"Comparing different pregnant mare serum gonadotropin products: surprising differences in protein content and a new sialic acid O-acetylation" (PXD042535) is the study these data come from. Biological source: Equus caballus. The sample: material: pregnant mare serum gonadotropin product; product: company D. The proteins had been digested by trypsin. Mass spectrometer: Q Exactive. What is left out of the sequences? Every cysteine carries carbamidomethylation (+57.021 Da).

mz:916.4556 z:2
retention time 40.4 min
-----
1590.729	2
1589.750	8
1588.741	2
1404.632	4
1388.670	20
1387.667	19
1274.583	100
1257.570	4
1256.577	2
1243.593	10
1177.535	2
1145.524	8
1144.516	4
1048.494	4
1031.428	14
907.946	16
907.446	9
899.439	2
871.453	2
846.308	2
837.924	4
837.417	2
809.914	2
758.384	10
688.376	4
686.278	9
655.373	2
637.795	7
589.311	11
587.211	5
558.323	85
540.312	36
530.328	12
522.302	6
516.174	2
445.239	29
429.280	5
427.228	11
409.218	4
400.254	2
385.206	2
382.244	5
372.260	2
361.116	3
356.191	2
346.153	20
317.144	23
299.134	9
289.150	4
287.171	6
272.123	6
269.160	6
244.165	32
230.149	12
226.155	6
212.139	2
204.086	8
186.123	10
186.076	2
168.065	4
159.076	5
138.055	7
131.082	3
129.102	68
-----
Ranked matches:
* ASGTKLPECEAVCGKPK: high, 99%
Modified residues: only the fixed ones
Formula: C76H130N22O26S2
Calculated monoisotopic mass: 1830.8968 Da
Precursor mass error: -0.1 ppm
Cleavages seen: 11 of 16
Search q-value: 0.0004
Source protein: Haptoglobin (LOC100067869, F6XWM5)
Neutral mass: 1830.897 Da
Residues the ladder does not order: A1-S2, G3-T4, C9-A11, P16-K17
Fragment matches:
ion	m/z
y2	244.17
y3	372.26
y4	429.28
y5	589.31
y6	688.38
y9	1048.49
y10	1177.54
y11	1274.58
y11²⁺	637.80
y12	1387.67
y13²⁺	758.38
y15²⁺	837.42
b2	159.08
b4	317.14
b5	445.24
b6	558.32
b7	655.37
b11	1144.52
b12	1243.59
b15	1588.74
y1-H2O	129.10
y2-H2O	226.16
y11-H2O	1256.58
b4-H2O	299.13
b5-H2O	427.23
b6-H2O	540.31
a2	131.08
a4	289.15
a6	530.33
parent-H2O²⁺	907.45
parent-NH3²⁺	907.95
int GK	186.12
int TK-H2O	212.14
int TK	230.15
int GTK-H2O	269.16
int GTK	287.17
int CGK	346.15
int CEA	361.12
int GTKL	400.25
int PECE	516.17
int PECEA	587.21
int PECEAV	686.28
y15²⁺ M+1	837.92
y12 M+1	1388.67